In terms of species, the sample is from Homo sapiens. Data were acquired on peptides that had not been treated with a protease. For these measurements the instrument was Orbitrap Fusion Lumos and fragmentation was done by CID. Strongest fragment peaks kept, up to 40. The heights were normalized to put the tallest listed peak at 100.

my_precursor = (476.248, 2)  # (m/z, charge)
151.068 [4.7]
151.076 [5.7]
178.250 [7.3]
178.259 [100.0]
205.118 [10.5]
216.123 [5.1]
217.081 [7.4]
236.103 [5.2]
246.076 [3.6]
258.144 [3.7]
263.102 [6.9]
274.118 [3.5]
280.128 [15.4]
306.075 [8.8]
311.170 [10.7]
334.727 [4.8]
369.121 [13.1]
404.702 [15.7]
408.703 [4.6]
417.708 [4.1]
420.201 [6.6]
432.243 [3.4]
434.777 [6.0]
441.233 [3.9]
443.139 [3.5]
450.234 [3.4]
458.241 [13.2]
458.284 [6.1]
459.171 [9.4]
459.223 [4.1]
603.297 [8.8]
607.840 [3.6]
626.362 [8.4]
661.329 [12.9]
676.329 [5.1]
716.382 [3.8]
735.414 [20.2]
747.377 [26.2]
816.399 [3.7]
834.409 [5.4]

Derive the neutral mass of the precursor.
First m/z − 1.00728, then × 2: 950.481 Da.

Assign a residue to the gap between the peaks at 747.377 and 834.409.
Subtraction gives 87.032, which matches the residue mass of serine (S) (87.032).

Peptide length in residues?
A total of 9 residues.

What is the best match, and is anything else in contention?
SEFRAGVSV (confidence 99%)

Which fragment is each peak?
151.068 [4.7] [?]
151.076 [5.7] [?]
178.250 [7.3] [?]
178.259 [100.0] [?]
205.118 [10.5] [y2]
216.123 [5.1] [?]
217.081 [7.4] [b2]
236.103 [5.2] [?]
246.076 [3.6] [?]
258.144 [3.7] [?]
263.102 [6.9] [?]
274.118 [3.5] [?]
280.128 [15.4] [?]
306.075 [8.8] [?]
311.170 [10.7] [?]
334.727 [4.8] [?]
369.121 [13.1] [?]
404.702 [15.7] [?]
408.703 [4.6] [b8-H2O²⁺]
417.708 [4.1] [b8²⁺]
420.201 [6.6] [?]
432.243 [3.4] [y5]
434.777 [6.0] [?]
441.233 [3.9] [?]
443.139 [3.5] [?]
450.234 [3.4] [?]
458.241 [13.2] [?]
458.284 [6.1] [?]
459.171 [9.4] [?]
459.223 [4.1] [?]
603.297 [8.8] [?]
607.840 [3.6] [?]
626.362 [8.4] [?]
661.329 [12.9] [?]
676.329 [5.1] [?]
716.382 [3.8] [?]
735.414 [20.2] [y7]
747.377 [26.2] [b7]
816.399 [3.7] [b8-H2O]
834.409 [5.4] [b8]

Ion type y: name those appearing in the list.
y2, y5 and y7.

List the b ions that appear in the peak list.
b2, b7 and b8.

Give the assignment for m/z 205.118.
The peak at m/z 205.118 belongs to y2, i.e. the last 2 residues (SV), charge 1+.